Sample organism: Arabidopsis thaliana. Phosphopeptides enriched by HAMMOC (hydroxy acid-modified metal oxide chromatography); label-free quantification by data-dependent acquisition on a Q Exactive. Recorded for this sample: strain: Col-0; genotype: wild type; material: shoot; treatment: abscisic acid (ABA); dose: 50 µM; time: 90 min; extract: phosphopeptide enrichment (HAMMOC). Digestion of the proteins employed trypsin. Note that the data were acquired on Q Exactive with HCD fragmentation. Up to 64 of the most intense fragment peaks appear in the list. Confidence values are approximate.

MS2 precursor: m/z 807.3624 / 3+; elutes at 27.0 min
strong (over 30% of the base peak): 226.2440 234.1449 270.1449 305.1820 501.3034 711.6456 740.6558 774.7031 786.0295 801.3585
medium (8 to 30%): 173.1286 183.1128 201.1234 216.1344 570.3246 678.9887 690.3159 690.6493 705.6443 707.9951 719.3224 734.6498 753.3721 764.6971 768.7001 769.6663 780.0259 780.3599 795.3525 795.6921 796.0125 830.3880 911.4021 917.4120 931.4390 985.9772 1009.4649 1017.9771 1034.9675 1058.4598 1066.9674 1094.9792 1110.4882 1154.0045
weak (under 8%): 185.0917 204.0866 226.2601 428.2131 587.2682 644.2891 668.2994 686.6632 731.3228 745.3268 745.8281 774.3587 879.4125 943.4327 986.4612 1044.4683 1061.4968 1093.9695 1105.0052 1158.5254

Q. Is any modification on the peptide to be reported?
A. Yes. To be listed: oxidation on M12, oxidation on M15 and phosphorylation on S17.

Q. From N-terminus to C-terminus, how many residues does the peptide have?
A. The peptide has 22 residues.

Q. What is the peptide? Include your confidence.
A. {"LSSPSDKDTPSM(+15.99)NTM(+15.99)KS(+79.97)PVASK": "99%"}

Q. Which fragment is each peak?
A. 173.1286 a2 | 183.1128 b2-H2O | 185.0917 int(SP) | 201.1234 b2 | 216.1344 y2-H2O | 234.1449 y2 | 270.1449 b3-H2O | 305.1820 y3 | 428.2131 int(PSDK) | 501.3034 y5 | 570.3246 y6-H3PO4 | 587.2682 b6 | 644.2891 int(PSDKDT) | 668.2994 y6 | 711.6456 y19^3+ | 740.6558 y20^3+ | 745.3268 y13^2+ | 745.8281 y13^2+ iso1 | 769.6663 y21^3+ | 774.7031 p-H3PO4^3+ | 786.0295 p-CH4SO^3+ | 801.3585 p-H2O^3+ | 830.3880 b8 | 911.4021 b17-H3PO4^2+ | 917.4120 y16^2+ | 931.4390 b9 | 943.4327 y8 | 1009.4649 b19-H3PO4^2+ | 1017.9771 y19-H3PO4^2+ | 1034.9675 y19-CH4SO^2+ | 1058.4598 b19^2+ | 1061.4968 y20-H3PO4^2+ | 1066.9674 y19^2+ | 1093.9695 b20^2+ | 1105.0052 y21-H3PO4^2+ | 1110.4882 y20^2+ | 1154.0045 y21^2+ | 1158.5254 y10